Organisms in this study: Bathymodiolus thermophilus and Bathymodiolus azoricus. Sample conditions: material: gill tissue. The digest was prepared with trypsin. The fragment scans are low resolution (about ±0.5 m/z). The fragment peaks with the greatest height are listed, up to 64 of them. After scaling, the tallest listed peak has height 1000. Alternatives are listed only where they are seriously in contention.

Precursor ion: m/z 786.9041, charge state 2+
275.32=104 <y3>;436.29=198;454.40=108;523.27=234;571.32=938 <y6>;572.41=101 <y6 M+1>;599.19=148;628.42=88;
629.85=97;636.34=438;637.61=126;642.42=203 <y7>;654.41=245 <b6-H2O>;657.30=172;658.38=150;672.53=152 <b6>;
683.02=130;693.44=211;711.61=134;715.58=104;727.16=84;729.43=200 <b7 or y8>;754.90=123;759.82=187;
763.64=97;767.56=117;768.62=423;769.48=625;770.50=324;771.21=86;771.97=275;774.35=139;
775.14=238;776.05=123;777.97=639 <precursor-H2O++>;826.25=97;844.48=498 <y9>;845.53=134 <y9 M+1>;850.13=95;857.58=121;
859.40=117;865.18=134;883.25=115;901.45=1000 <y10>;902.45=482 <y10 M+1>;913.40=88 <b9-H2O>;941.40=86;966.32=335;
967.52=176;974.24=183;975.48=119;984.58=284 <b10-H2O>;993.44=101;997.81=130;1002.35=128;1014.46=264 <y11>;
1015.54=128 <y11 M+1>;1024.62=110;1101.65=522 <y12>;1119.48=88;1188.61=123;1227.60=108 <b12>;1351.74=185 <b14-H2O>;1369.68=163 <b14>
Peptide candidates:
1. AWTISIGDSAPQAAGK, 0.99
Theoretical neutral mass: 1571.7944 Da | Error: -0.5 ppm | Matched intensity: 46% | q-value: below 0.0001 | Measured neutral mass: 1571.794 Da